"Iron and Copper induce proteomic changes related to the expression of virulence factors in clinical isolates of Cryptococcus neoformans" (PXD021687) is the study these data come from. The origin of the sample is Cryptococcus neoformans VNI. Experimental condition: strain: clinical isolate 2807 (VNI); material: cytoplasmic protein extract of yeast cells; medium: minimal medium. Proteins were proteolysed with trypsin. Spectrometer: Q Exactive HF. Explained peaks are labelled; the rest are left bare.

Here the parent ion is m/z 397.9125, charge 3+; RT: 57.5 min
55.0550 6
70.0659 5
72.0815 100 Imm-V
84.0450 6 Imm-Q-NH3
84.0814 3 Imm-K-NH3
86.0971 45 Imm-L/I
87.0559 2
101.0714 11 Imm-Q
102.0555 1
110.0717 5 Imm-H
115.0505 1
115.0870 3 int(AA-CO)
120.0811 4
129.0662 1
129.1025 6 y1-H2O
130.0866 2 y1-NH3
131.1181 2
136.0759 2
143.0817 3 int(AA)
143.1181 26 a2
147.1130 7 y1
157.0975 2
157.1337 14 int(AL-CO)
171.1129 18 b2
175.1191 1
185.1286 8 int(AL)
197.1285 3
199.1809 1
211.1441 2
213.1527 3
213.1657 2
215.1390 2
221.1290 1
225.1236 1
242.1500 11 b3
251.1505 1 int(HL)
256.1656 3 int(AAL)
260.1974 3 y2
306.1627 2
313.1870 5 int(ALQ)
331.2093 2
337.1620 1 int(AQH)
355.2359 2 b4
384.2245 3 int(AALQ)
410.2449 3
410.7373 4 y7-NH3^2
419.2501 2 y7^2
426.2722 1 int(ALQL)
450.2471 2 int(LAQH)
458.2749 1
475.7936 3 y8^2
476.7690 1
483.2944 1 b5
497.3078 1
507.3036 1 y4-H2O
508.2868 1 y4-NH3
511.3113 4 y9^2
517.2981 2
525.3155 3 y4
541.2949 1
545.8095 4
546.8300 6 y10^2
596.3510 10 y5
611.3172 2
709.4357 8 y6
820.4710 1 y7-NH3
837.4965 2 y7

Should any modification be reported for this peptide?
No reportable modification.

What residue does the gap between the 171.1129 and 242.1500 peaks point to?
The peaks are 71.0371 apart, matching alanine (A) with residue mass 71.0371.

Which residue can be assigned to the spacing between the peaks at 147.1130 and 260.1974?
Taking the difference yields 113.0844, in agreement with leucine or isoleucine (L/I), residue mass 113.0841.

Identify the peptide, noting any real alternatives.
VAALQLAQHLK
Confidence: 0.99
Other candidates: -

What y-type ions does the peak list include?
y1, y2, y4, y5, y6, y7, y8, y9 and y10.

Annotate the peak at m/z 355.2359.
m/z 355.2359 is due to b4, that is, the first 4 residues (VAAL), charge 1+.

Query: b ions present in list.
b2, b3, b4 and b5.